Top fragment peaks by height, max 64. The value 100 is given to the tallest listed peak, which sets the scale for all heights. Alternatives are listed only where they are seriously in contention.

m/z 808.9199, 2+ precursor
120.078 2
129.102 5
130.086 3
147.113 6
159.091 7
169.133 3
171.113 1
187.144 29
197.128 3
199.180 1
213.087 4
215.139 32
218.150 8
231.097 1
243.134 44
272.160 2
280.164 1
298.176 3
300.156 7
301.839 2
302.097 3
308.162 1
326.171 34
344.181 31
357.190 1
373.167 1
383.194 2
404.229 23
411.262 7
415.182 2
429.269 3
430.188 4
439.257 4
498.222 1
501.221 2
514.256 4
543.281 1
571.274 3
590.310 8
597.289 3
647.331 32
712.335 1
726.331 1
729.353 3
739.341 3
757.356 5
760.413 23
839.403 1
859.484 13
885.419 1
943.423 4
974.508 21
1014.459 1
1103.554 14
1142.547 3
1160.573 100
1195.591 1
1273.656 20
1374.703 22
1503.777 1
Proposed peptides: {"LETIGEDVLGWWAK": "secure"}
Calculated mass: 1615.8246 Da; Bonds covered: 12 of 13; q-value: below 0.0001
Ions assigned: {"y10": 1160.573, "b2": 243.134, "b3-H2O": 326.171, "a2": 215.139, "y5": 647.331, "b3": 344.181, "y3": 404.229, "y6": 760.413, "y12": 1374.703, "y8": 974.508, "y11": 1273.656, "y9": 1103.554, "y7": 859.484, "y4": 590.310, "y2": 218.150, "int. IGE": 300.156, "immonium W": 159.091, "y1": 147.113, "y1-H2O": 129.102, "int. GWW": 430.188, "b4-H2O": 439.257, "int. ET-H2O": 213.087, "y1-NH3": 130.086, "int. GED": 302.097, "int. TIG": 272.160, "int. IGED": 415.182, "int. GWWA": 501.221, "int. ET": 231.097, "int. IG": 171.113, "int. LGW": 357.190, "int. WW": 373.167, "b11-H2O": 1195.591}

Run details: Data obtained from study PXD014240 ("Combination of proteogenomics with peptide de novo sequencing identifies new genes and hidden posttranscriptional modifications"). Taxonomy: Sordaria macrospora. Recorded for this sample: strain: R19027 (wild type); genotype: wild type; genome: PRJNA391581; material: mycelium; time: 7 days; medium: BMM liquid medium; method: trypsin digestion, pH 8. The peptides result from digestion with trypsin.